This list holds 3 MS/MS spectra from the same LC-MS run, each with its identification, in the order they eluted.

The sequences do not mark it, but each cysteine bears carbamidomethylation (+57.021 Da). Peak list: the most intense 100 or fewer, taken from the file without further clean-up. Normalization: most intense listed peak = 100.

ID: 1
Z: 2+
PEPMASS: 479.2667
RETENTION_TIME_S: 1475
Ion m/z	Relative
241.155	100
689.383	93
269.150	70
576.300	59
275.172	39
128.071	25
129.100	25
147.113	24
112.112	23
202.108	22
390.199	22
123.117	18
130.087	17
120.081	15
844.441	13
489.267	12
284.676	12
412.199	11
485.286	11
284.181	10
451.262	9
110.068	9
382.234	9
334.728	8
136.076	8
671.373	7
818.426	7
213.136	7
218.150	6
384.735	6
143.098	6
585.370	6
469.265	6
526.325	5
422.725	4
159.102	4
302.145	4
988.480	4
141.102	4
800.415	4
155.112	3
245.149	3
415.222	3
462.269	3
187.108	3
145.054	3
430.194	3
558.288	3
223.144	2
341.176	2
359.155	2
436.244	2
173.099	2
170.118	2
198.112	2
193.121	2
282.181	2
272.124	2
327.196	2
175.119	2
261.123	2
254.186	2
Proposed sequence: [Delta:H(2)C(2)]-LELSVDGAK
Reliability: high
Calculated monoisotopic mass: 956.5179 Da
Precursor error: +1.0 ppm
What each peak is:
  241.155 a2
  689.383 y7
  269.150 b2
  576.300 y6
  275.172 y3
  147.113 y1
  112.112 a1
  390.199 y4
  130.087 y1-17
  489.267 y5
  382.234 b3
  671.373 y7-18
  818.426 y8
  218.150 y2
  469.265 b4
  800.415 y8-18
  415.222 LSVD internal
  187.108 SV internal
  558.288 y6-18
  359.155 SVDG internal
  272.124 VDG internal

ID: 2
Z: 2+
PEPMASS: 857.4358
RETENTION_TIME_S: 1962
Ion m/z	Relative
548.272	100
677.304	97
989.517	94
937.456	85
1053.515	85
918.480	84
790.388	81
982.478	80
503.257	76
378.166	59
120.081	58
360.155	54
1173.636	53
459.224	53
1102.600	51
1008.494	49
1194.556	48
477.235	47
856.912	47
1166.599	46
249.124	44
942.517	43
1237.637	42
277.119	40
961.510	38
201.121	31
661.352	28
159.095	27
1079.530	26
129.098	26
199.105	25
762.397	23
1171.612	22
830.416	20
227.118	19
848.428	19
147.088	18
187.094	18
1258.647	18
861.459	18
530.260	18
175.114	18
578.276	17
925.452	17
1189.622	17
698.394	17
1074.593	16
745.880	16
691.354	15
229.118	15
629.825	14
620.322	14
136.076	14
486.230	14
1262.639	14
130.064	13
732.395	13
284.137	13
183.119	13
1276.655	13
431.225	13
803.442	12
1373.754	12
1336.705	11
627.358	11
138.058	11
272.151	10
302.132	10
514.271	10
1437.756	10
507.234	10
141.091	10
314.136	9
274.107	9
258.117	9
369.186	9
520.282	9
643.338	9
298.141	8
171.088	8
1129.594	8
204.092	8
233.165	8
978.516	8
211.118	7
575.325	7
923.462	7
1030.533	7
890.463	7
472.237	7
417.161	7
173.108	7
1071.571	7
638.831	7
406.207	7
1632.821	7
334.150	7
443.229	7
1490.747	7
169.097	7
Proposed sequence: [Delta:H(2)C(2)]-SYTVAIAGYALAQM[Oxidation]GR
Reliability: high
Calculated monoisotopic mass: 1712.8556 Da
Precursor error: +0.8 ppm
Protein's organism: Homo sapiens
What each peak is:
  548.272 b5
  989.517 y10-64
  1053.515 y10
  918.480 y9-64
  982.478 y9
  378.166 b3
  360.155 b3-18
  1173.636 y12-64
  459.224 b4-18
  1102.600 y11-64
  477.235 b4
  1166.599 y11
  249.124 a2
  1237.637 y12
  277.119 b2
  661.352 b6
  762.397 y7
  848.428 p-18(2+)
  861.459 y8-64
  530.260 b5-18
  578.276 y5
  925.452 y8
  1189.622 b12-18
  698.394 y7-64
  691.354 y6
  136.076 Imm-Y
  732.395 b7
  1373.754 y14-64
  1336.705 y13
  627.358 y6-64
  514.271 y5-64
  1437.756 y14
  507.234 y4

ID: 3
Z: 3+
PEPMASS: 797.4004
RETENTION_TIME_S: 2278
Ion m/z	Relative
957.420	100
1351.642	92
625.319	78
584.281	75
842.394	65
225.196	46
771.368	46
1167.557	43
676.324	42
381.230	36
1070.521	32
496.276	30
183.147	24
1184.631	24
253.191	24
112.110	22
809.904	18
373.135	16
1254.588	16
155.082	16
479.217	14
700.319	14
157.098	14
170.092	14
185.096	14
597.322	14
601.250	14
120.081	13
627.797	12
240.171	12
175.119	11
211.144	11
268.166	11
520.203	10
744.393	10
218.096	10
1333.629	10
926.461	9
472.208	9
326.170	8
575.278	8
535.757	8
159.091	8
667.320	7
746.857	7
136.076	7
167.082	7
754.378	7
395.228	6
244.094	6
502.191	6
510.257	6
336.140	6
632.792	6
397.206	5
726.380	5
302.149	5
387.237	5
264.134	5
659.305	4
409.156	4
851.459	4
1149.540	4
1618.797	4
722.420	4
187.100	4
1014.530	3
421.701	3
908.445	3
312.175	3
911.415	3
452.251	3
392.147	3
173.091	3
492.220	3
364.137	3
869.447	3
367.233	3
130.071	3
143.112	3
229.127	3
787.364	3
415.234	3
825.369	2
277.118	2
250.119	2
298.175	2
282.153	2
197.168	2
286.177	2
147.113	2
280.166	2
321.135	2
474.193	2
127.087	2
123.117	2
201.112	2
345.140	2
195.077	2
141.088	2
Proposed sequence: [Delta:H(2)C(2)]-LLQDEFPGIPSPLDAAVECHR
Reliability: high
Calculated monoisotopic mass: 2389.1736 Da
Precursor error: +2.4 ppm
Protein's organism: Homo sapiens
What each peak is:
  957.420 y8
  1351.642 y12
  625.319 b5
  584.281 y10(2+)
  842.394 y7
  225.196 a2
  1167.557 y10
  676.324 y12(2+)
  496.276 b4
  183.147 IP-28 internal
  253.191 b2
  112.110 a1
  809.904 y15(2+)
  373.135 QDE internal
  1254.588 y11
  155.082 PG internal
  479.217 y8(2+)
  700.319 y5
  597.322 a5
  601.250 y4
  120.081 Imm-F
  627.797 y11(2+)
  175.119 y1
  211.144 IP internal
  268.166 PGI internal
  520.203 QDEF internal
  1333.629 y12-18
  926.461 b8
  472.208 y3
  326.170 PLD internal
  575.278 y10-18(2+)
  535.757 y9(2+)
  667.320 y12-18(2+)
  754.378 b6-18
  395.228 IPSP internal
  244.094 QD internal
  510.257 PSPLD internal
  397.206 PLDA internal
  302.149 FPG internal
  1149.540 y10-18
  1618.797 y15
  421.701 y7(2+)
  908.445 b8-18
  312.175 y2
  452.251 PGIPS internal
  392.147 DEF internal
  869.447 b7
  415.234 FPGI internal
  825.369 y7-17
  277.118 EF internal
  298.175 IPS internal
  280.166 IPS-18 internal
  127.087 PG-28 internal

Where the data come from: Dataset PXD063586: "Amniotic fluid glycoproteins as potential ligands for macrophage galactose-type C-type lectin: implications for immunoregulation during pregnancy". Source species: Homo sapiens. The study tests whether human amniotic fluid glycoproteins bind the macrophage galactose-type C-type lectin (MGL, CLEC10A), a possible immunoregulatory route during pregnancy. Amniotic fluid proteins were isolated by MGL pull-down and by the GalNAc-binding lectins WFL and VVL, and identified by LC-MS/MS. MGL-isolated proteins were also separated by gel into fractions. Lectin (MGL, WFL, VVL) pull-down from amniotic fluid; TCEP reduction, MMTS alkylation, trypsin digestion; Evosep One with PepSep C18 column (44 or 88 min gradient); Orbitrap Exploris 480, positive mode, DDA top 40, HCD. For digestion, trypsin was used. The instrument in this experiment was Orbitrap Exploris 480.